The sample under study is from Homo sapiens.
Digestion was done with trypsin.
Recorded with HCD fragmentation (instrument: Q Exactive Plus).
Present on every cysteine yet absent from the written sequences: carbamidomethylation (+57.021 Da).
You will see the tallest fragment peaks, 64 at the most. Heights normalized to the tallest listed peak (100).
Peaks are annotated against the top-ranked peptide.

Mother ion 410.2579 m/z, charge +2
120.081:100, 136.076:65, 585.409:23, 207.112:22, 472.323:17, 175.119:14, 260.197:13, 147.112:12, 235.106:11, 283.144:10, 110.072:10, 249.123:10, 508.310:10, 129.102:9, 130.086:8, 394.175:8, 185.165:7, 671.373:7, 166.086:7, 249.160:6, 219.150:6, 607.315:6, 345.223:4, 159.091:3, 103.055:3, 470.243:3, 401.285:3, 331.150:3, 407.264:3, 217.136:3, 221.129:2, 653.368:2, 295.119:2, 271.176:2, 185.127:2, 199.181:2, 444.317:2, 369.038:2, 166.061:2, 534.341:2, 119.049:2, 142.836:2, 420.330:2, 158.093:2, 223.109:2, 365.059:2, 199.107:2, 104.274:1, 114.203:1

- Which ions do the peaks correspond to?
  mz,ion
175.119,y_1 +R
401.285,y_3 +LL
472.323,y_4 +A
585.409,y_5 +L
235.106,b_2 +AY
158.093,y_1-NH3
271.176,y_2-NH3
207.112,a_2
136.076,imm Y

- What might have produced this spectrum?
  AYLALLR (prob. 0.90)

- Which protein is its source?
  RNA pseudouridylate synthase domain-containing protein 1 (RPUSD1, Q9UJJ7), residues 98 to 104.